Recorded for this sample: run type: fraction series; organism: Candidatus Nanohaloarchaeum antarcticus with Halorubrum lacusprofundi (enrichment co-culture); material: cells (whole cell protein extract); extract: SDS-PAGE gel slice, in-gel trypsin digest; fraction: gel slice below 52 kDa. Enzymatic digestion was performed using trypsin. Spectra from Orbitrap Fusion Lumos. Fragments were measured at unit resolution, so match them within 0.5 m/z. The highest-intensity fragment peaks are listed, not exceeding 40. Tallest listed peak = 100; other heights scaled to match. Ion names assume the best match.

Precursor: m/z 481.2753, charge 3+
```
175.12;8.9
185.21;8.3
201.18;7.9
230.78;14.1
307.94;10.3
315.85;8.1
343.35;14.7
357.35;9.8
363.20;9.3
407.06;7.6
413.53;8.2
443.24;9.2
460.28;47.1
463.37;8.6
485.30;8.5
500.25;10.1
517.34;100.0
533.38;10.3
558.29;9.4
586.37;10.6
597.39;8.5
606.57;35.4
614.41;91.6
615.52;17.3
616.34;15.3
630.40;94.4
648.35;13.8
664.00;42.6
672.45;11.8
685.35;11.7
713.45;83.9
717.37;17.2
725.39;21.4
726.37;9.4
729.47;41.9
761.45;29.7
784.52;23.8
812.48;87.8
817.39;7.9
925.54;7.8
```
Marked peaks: 175.12 y1, 230.78 y4++, 307.94 b5++, 315.85 y6++, 343.35 a3, 357.35 b6++, 363.20 y3, 407.06 b7++, 443.24 y4-NH3, 460.28 y4, 463.37 b8++, 485.30 b4, 500.25 y5-NH3, 517.34 y5, 586.37 a5, 597.39 b5-NH3, 614.41 b5, 615.52 b5 isotope, 630.40 y6, 713.45 b6, 729.47 y7, 812.48 b7, 925.54 b8
Possible peptides:
#1 LRTNEVVLGPSTR [almost certain]
Modifications: none | Calculated mass: 1440.8049 Da | Bond coverage: 8 of 12 | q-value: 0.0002 | Measured neutral mass: 1440.804 Da